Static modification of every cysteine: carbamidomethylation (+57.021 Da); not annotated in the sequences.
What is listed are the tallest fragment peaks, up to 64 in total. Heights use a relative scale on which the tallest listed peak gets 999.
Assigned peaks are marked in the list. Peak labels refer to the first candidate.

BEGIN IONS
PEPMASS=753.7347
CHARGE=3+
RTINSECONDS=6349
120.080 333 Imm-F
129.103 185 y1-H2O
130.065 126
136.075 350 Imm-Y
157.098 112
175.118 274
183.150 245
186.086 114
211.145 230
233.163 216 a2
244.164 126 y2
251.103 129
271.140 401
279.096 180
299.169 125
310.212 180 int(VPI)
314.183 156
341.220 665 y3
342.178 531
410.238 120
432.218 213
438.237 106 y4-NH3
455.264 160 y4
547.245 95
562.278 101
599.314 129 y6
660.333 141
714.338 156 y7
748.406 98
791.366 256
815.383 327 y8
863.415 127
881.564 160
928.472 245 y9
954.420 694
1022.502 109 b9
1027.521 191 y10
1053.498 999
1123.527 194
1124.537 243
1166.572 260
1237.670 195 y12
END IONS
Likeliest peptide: FLEAGIYEVPIVITDSGNPPK, probability 90%
Formula: C105H163N23O32
Backbone bonds with an ion: 9 of 20
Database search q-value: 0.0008
From protein: Cadherin-2 (Cdh2, Q9Z1Y3)
Organism: Rattus norvegicus
Precursor neutral mass: 2258.182 Da
Probably mixed in: GVNAIVYMIDAADR/2 at m/z 754.38, with 157.098 is b2, 175.118 is y1, 271.140 is b3, 432.218 is y4, 547.245 is y5, 791.366 is y7, 1053.498 is y9

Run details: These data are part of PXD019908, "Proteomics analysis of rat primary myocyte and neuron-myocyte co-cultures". Organism(s): Rattus norvegicus. Cell lysates run briefly into SDS-PAGE, in-gel reduction, alkylation and trypsin digestion; nanoLC on 50 cm C18 column with 2 h gradient, Q Exactive label-free DDA. Conditions of this sample: material: neonatal cardiomyocyte and sympathetic neuron co-culture cells; treatment: co-culture with sympathetic stellate neurons. Proteolysis was carried out with trypsin. Recorded on Q Exactive.